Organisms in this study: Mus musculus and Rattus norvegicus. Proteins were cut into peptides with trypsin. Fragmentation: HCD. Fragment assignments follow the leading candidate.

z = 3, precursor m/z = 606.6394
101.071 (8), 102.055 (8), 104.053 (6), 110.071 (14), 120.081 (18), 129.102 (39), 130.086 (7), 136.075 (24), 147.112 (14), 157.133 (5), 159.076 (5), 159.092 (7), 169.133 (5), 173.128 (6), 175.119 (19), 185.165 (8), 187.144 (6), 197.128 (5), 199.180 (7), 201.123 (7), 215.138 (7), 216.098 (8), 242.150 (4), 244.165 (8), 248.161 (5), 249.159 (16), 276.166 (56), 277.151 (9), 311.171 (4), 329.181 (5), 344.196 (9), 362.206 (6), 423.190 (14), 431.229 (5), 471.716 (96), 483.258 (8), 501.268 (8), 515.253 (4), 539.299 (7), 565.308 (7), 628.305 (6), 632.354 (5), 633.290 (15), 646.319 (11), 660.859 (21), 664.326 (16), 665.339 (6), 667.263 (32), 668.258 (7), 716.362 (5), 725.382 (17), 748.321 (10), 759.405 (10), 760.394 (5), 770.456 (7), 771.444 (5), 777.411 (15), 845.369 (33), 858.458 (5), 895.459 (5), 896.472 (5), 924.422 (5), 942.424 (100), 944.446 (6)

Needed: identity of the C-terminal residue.
Residue: arginine (R).

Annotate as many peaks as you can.
175.119 y1 +R; 276.166 y2 +T; 633.290 y5 +NQD; 748.321 y6 +D; 845.369 y7 +P; 423.190 y7++; 942.424 y8 +P; 471.716 y8++; 277.151 b2 +YL; 664.326 b6; 777.411 b7 +L; 924.422 y8-H2O; 431.229 b4-H2O; 646.319 b6-H2O; 759.405 b7-H2O; 760.394 b7-NH3; 858.458 b8-H2O; 249.159 a2; 159.076 int. AS; 169.133 int. VP-CO; 187.144 int. LT-CO; 197.128 int. VP; 215.138 int. LT; 216.098 int. SQ; 242.150 int. QL; 311.171 int. SQL-H2O; 329.181 int. SQL; 667.263 int. PPDNQD; 101.071 immonium Q; 136.075 immonium Y; 665.339 b6 isotope; 668.258 int. PPDNQD isotope

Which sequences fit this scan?
YLTASQLVPPDNQDTR
Chance of being right: 99%

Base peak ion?
The ion at m/z 942.424 is y8, corresponding to the last 8 residues (PPDNQDTR), charge 1+.

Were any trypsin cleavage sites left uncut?
None.

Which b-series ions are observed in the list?
b2, b6 and b7.

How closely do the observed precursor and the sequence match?
From the calculated m/z, 606.6391, an error of +0.5 ppm follows.